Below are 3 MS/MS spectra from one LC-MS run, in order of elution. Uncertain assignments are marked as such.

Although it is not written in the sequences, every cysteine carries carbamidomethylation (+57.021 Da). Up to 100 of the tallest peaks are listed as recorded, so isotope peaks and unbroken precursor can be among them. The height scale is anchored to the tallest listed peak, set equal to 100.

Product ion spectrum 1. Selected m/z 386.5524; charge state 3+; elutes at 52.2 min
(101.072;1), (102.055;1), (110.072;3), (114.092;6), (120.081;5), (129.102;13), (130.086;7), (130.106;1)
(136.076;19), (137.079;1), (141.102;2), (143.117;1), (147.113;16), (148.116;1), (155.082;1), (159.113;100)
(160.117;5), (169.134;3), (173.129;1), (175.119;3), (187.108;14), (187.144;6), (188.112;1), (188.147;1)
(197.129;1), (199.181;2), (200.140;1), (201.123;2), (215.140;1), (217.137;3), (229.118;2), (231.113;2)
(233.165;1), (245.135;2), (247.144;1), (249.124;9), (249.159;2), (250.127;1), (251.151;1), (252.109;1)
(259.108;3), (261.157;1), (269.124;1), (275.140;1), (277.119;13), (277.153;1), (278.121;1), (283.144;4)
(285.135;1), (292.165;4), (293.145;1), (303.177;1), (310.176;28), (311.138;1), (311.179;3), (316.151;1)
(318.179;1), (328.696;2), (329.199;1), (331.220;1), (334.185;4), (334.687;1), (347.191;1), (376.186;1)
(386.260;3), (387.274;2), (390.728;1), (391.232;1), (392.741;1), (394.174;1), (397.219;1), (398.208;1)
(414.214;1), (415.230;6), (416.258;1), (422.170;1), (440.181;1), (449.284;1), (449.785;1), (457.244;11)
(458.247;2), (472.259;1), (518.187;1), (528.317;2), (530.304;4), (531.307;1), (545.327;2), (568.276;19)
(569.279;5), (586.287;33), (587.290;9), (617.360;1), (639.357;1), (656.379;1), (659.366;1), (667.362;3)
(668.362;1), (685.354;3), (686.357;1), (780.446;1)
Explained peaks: y1 +R = 175.119; y2 +Q = 303.177; y3 +I = 416.258; y4 +N = 530.304; y5 +H = 667.362; y5^2 = 334.185; y6 +L = 780.446; y6^2 = 390.728; y7^2 +Y = 472.259; b2 +TL = 215.140; b2-18 = 197.129; a2 = 187.144; Imm-Q = 101.072; Imm-H = 110.072; Imm-Y = 136.076; Imm-Y iso1 = 137.079; a2 iso1 = 188.147; y5^2 iso1 = 334.687; y6^2 iso1 = 391.232; y4 iso1 = 531.307; y5 iso1 = 668.362
Call: TLYLHNIQR - 45%

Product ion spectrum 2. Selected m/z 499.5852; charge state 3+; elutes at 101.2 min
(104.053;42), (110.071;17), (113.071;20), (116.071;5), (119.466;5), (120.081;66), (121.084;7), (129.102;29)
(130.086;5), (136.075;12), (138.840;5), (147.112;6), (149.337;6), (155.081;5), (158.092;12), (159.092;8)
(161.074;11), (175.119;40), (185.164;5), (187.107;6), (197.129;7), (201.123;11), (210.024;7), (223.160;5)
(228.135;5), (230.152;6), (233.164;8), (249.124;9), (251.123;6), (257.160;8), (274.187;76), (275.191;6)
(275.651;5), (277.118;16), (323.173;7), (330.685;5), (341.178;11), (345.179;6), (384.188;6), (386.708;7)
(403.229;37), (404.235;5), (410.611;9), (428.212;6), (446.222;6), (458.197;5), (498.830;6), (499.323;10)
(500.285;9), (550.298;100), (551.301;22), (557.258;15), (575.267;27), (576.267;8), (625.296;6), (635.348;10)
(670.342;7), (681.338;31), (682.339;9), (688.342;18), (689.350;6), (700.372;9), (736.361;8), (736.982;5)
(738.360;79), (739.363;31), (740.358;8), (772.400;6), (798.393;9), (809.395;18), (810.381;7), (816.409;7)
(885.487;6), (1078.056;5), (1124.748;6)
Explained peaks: y1 +R = 175.119; y2 +V = 274.187; y3 +Q[Deamidated] = 403.229; y4 +F = 550.298; y4^2 = 275.651; y5 +M = 681.338; y6 +G = 738.360; y7 +A = 809.395; b3 +DTK = 345.179; b4 +T = 446.222; b5 +E = 575.267; b8 +LAG = 816.409; y1-17 = 158.092; y2-17 = 257.160; b4-18 = 428.212; b5-18 = 557.258; b6-18 = 670.342; b8-18 = 798.393; internal FQ[Deamidated]-28 = 249.124; internal FQ[Deamidated] = 277.118; Imm-M = 104.053; Imm-F = 120.081; Imm-F iso1 = 121.084; y2 iso1 = 275.191; y3 iso1 = 404.235; y4 iso1 = 551.301; b5 iso1 = 576.267; y5 iso1 = 682.339; y6 iso1 = 739.363
Call: DTKTELAGMFQ[Deamidated]VR - 99%
Matched intensity: 65%
From protein: protein-disulfide reductase (DPMN_024471, A0A9D4RAY4)

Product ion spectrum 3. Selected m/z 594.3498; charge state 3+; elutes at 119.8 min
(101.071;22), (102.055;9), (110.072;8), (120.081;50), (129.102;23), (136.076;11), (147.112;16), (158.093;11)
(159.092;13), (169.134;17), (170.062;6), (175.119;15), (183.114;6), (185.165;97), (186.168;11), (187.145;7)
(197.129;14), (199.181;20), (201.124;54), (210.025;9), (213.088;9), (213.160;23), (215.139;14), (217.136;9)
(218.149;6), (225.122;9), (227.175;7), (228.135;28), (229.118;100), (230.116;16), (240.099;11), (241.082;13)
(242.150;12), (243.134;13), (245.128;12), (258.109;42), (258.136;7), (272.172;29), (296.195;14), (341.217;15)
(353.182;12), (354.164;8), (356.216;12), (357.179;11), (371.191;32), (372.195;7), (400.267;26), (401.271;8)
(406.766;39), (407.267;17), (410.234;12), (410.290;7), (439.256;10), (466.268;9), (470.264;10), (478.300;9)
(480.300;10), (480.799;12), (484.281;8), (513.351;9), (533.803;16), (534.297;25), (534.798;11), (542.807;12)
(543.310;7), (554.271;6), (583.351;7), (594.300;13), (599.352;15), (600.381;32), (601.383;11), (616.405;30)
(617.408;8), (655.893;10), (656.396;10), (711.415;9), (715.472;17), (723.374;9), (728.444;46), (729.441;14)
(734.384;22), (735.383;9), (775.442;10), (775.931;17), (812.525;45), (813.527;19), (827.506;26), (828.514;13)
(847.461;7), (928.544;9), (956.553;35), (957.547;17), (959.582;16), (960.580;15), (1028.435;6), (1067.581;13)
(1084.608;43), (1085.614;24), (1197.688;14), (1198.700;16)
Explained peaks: y1 +R = 175.119; y2 +P = 272.172; y3 +K = 400.267; y4 +I = 513.351; y5 +S = 600.381; y6 +Q = 728.444; y7 +V = 827.506; y8 +E = 956.553; y9 +Q = 1084.608; y9^2 = 542.807; y10 +I = 1197.688; y10^2 = 599.352; y11^2 +L = 655.893; b2 +LV = 213.160; b3 +Q = 341.217; b4 +E = 470.264; b5 +L = 583.351; y1-17 = 158.093; y6-17 = 711.415; y6-17^2 = 356.216; y9-17 = 1067.581; y9-18^2 = 533.803; y9-17^2 = 534.297; y13-18^2 = 775.442; y13-17^2 = 775.931; a2 = 185.165; internal QEL-18 = 353.182; internal VQE = 357.179; internal QEL = 371.191; Imm-Q = 101.071; Imm-E = 102.055; a2 iso1 = 186.168; internal QEL iso1 = 372.195; y3 iso1 = 401.271; y9-17^2 iso1 = 534.798; y9^2 iso1 = 543.310; y5 iso1 = 601.383; y11^2 iso1 = 656.396; y6 iso1 = 729.441; y7 iso1 = 828.514; y9 iso1 = 1085.614; y10 iso1 = 1198.700
Call: LVQELIQEVQSIKPR selected as M+1 - 99%
Matched intensity: 45%
From protein: TLDc domain-containing protein (DPMN_065761, A0A9D3YWJ6)

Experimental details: Source organism: Dreissena rostriformis bugensis. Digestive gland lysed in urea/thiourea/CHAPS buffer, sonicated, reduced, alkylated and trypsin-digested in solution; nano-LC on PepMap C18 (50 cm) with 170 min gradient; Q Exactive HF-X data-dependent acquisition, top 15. Enzymatic digestion was performed using trypsin. The mass spectrometer was Q Exactive HF-X.